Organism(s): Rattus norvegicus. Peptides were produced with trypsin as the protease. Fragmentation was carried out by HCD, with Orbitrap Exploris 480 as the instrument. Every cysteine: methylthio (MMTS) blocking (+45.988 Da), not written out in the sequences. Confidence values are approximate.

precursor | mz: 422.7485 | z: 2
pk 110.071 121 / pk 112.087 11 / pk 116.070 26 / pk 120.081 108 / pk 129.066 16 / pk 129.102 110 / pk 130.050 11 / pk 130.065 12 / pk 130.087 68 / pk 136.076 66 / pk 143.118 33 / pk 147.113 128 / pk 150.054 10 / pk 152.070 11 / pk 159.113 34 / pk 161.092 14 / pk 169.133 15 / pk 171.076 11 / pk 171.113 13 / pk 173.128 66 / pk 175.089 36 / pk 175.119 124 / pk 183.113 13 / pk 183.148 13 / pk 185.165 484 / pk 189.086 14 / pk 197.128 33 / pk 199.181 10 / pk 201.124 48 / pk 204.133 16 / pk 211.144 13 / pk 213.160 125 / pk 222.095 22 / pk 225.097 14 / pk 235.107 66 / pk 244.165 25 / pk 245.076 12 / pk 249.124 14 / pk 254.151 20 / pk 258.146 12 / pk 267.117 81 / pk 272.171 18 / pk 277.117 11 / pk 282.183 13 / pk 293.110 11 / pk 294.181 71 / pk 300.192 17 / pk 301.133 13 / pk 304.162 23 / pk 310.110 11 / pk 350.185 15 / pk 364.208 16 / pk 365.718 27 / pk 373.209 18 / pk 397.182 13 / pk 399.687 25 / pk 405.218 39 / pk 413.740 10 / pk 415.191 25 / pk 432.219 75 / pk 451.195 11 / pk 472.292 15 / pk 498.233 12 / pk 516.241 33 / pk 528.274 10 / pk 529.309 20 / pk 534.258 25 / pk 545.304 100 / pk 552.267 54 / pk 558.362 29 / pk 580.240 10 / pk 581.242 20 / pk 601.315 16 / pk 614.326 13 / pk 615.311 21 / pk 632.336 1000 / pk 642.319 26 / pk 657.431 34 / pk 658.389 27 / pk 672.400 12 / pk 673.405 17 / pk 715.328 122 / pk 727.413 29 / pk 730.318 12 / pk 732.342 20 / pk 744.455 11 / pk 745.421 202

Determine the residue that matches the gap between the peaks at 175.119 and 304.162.
For a gap of 129.043, the match is glutamate (E), with residue mass 129.043.

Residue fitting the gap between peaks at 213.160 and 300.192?
They sit 87.032 apart, and that matches serine (S) (residue mass 87.032).

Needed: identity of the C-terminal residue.
That is arginine (R).

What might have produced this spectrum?
VLSLQER (99%)

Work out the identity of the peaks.
y5 at 632.34 | a2 at 185.17 | y6 at 745.42 | b2 at 213.16 | y1 at 175.12 | y4 at 545.30 | y3 at 432.22 | LS-CO internal at 173.13 | LS internal at 201.12 | y6-H2O at 727.41 | y3-NH3 at 415.19 | y2 at 304.16 | y5-NH3 at 615.31 | b3 at 300.19 | y6-H2O++ at 364.21 | b3-H2O at 282.18 | y5-H2O at 614.33 | LS-H2O internal at 183.11 | R-NH3 immonium at 112.09 | precursor-H2O++ at 413.74 | y4-NH3 at 528.27

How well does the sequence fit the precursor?
Theory gives m/z 422.7480; the error is then +1.2 ppm.

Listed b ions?
b2 and b3.

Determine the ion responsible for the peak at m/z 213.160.
The identity of the m/z 213.160 peak is b2: the first 2 residues (VL), charge 1+.